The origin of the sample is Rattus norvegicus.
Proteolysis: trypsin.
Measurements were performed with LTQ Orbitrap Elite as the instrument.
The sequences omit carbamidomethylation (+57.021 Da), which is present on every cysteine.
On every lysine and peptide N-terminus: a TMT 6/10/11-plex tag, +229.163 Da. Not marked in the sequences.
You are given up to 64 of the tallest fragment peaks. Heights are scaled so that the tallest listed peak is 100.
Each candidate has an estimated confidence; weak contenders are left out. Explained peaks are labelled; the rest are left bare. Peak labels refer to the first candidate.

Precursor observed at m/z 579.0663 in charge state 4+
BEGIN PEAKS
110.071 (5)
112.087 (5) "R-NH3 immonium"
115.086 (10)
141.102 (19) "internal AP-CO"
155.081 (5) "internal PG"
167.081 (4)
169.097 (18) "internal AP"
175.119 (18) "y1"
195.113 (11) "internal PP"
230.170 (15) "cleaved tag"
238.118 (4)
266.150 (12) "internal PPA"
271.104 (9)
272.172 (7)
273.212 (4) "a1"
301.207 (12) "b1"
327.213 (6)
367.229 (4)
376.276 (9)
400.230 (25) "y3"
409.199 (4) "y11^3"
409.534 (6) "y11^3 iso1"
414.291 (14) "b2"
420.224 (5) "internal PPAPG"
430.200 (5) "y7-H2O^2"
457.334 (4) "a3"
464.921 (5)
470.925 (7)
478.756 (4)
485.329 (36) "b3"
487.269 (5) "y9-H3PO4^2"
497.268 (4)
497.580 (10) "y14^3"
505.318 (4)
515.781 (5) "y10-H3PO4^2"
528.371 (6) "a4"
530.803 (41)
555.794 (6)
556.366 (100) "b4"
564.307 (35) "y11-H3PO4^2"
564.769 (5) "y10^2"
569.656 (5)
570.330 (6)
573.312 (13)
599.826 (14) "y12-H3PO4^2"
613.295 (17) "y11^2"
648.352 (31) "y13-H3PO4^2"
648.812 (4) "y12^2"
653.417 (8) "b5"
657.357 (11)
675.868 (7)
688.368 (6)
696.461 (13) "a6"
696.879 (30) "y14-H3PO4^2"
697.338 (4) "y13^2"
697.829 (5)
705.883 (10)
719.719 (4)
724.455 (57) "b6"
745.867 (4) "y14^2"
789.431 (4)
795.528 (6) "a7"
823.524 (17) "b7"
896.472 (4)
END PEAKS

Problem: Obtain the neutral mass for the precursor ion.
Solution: 2312.236 Da = 4 × (m/z − 1.00728).

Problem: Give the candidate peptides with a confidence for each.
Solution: ALAAPAVPPAPGPPGPRS(ph)PQR
How sure: 0.99

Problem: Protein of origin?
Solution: non-specific serine/threonine protein kinase (Pak4, F7FL63), residues 276 to 296.